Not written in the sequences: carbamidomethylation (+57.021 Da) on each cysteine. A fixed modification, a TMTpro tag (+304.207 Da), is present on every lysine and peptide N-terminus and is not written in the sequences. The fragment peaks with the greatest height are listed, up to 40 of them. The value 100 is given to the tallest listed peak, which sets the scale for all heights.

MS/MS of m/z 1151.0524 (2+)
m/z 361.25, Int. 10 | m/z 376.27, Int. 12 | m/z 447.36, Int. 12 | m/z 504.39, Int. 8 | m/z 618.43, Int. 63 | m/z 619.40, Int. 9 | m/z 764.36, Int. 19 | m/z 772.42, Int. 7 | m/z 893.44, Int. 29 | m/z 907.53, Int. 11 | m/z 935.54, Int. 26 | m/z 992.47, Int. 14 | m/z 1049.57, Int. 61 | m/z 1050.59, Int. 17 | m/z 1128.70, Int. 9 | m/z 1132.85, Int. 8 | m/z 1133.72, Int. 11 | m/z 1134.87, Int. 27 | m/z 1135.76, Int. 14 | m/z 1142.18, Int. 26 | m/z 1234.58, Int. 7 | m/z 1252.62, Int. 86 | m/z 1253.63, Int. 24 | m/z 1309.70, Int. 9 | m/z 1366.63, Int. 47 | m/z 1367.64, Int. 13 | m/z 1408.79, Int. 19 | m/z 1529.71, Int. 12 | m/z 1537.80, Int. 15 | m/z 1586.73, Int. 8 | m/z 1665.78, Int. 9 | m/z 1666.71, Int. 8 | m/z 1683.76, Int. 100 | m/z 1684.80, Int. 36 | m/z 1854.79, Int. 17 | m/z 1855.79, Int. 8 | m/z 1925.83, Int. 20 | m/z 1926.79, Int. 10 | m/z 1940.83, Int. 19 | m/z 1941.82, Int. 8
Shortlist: {"AAGNPGYNPYVECQDSVR": 0.99}
Calculated mass: 2300.0816 Da | Mass error: +3.7 ppm | Matched intensity: 92% | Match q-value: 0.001 | Observed mass: 2300.090 Da | Termini: one end was not made by the enzyme
Annotation: y14 (1683.76) | y10 (1252.62) | b4 (618.43) | b8 (1049.57) | y11 (1366.63) | y14 13C (1684.80) | y7 (893.44) | b7 (935.54) | precursor-H2O²⁺ (1142.18) | y10 13C (1253.63) | y17 (1925.83) | b11 (1408.79) | y6 (764.36) | b15 (1940.83) | y16 (1854.79) | b8 13C (1050.59) | b12 (1537.80) | y8 (992.47) | y11 13C (1367.64) | y12 (1529.71) | b2 (447.36) | b1 (376.27) | a7 (907.53) | y3 (361.25) | y17 13C (1926.79) | y14-H2O (1665.78) | b4 13C (619.40) | b10 (1309.70) | b9-H2O (1128.70) | y13 (1586.73) | y16 13C (1855.79) | b15 13C (1941.82) | b3 (504.39) | y10-H2O (1234.58) | b6 (772.42)

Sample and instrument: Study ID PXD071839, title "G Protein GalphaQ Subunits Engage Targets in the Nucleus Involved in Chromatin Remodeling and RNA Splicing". organism=Homo sapiens. Conditions of this sample: strain: HEK293A; material: cells; extract: streptavidin pulldown of biotinylated proteins; multiplexed conditions: Galphaq(Q209L)-TurboID, Galphaq(wild type)-TurboID, TurboID-CaaX control. Enzyme used for proteolysis: trypsin. The spectra come from Orbitrap Fusion, and fragmentation was by CID. Fragments were measured at unit resolution, so match them within 0.5 m/z.